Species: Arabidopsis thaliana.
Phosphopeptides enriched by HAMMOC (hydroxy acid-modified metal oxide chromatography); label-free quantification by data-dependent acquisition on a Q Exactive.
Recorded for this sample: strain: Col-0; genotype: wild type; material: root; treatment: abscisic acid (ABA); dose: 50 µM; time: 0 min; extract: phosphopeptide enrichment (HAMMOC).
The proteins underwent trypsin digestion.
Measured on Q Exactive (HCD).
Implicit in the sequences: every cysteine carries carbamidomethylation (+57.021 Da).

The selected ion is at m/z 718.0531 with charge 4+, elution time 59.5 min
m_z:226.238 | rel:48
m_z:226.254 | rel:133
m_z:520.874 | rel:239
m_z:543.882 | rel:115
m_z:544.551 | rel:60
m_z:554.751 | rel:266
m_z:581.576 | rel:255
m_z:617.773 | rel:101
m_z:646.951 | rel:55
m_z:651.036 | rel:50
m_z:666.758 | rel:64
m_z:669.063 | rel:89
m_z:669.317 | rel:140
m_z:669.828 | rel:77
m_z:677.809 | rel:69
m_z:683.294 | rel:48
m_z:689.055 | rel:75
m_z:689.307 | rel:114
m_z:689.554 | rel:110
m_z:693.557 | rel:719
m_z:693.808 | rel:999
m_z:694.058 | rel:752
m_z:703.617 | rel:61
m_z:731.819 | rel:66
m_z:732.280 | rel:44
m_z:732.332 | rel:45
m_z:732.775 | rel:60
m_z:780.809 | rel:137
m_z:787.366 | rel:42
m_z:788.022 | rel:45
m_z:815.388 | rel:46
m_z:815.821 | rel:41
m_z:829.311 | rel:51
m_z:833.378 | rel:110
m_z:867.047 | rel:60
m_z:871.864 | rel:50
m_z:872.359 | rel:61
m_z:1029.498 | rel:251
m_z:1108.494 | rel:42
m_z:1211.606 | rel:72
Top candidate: TATSFHSTPVLS(+79.97)PMGS(+79.97)PPHSHSSM(+15.99)GR
Probability correct: 90%
Molecular formula: C114H179N35O44P2S2
Calculated mass: 2868.1762 Da
Share of listed intensity explained: 69%
Bonds covered: 7 of 25
Order not shown by the fragments: T1-S7, P9-V10, L11-S12, G15-S16, P17-R26
Fragment matches:
m_z:226.238 | rel:48 | annotation:?
m_z:226.254 | rel:133 | annotation:?
m_z:520.874 | rel:239 | annotation:y14^3
m_z:543.882 | rel:115 | annotation:?
m_z:544.551 | rel:60 | annotation:?
m_z:554.751 | rel:266 | annotation:y10^2
m_z:581.576 | rel:255 | annotation:?
m_z:617.773 | rel:101 | annotation:y12-H3PO4^2
m_z:646.951 | rel:55 | annotation:?
m_z:651.036 | rel:50 | annotation:?
m_z:666.758 | rel:64 | annotation:y12^2
m_z:669.063 | rel:89 | annotation:?
m_z:669.317 | rel:140 | annotation:?
m_z:669.828 | rel:77 | annotation:?
m_z:677.809 | rel:69 | annotation:?
m_z:683.294 | rel:48 | annotation:y13-H3PO4^2
m_z:689.055 | rel:75 | annotation:?
m_z:689.307 | rel:114 | annotation:?
m_z:689.554 | rel:110 | annotation:?
m_z:693.557 | rel:719 | annotation:prec-H3PO4^4
m_z:693.808 | rel:999 | annotation:prec-H3PO4^4 13C
m_z:694.058 | rel:752 | annotation:prec-H3PO4^4 13C2
m_z:703.617 | rel:61 | annotation:?
m_z:731.819 | rel:66 | annotation:y14-H3PO4^2
m_z:732.280 | rel:44 | annotation:y13^2
m_z:732.332 | rel:45 | annotation:b7
m_z:732.775 | rel:60 | annotation:?
m_z:780.809 | rel:137 | annotation:y14^2
m_z:787.366 | rel:42 | annotation:?
m_z:788.022 | rel:45 | annotation:?
m_z:815.388 | rel:46 | annotation:?
m_z:815.821 | rel:41 | annotation:?
m_z:829.311 | rel:51 | annotation:?
m_z:833.378 | rel:110 | annotation:b8
m_z:867.047 | rel:60 | annotation:?
m_z:871.864 | rel:50 | annotation:y16-H3PO4^2
m_z:872.359 | rel:61 | annotation:y16-H3PO4^2 13C
m_z:1029.498 | rel:251 | annotation:b10
m_z:1108.494 | rel:42 | annotation:y10
m_z:1211.606 | rel:72 | annotation:b12-H3PO4